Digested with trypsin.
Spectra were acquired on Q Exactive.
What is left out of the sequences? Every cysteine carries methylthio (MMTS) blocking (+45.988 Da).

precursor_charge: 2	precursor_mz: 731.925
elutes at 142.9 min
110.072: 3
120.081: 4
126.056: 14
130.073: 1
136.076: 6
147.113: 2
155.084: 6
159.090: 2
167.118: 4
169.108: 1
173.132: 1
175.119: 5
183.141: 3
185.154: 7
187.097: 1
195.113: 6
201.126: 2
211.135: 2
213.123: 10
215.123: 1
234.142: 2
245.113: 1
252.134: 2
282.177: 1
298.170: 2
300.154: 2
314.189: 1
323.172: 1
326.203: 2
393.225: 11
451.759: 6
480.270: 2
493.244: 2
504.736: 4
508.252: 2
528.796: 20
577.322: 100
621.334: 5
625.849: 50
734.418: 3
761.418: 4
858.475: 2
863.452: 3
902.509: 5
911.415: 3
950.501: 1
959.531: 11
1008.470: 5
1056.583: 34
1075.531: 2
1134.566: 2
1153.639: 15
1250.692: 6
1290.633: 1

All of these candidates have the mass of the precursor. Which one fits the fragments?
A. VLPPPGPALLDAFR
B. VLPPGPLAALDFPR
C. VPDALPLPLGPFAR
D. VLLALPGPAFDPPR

Choice A (VLPPPGPALLDAFR).

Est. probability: 99%
What each peak is:
- y(1), 175.119
- y(3), 393.225
- y(4), 508.252
- y(5), 621.334
- y(6), 734.418
- y(8), 902.509
- y(8)^2, 451.759
- y(9), 959.531
- y(9)^2, 480.270
- y(10), 1056.583
- y(10)^2, 528.796
- y(11), 1153.639
- y(11)^2, 577.322
- y(12), 1250.692
- y(12)^2, 625.849
- int PP-CO, 167.118
- int PP, 195.113
- int PPG, 252.134
- int LDA, 300.154
- int PGPA, 323.172
- Imm-F, 120.081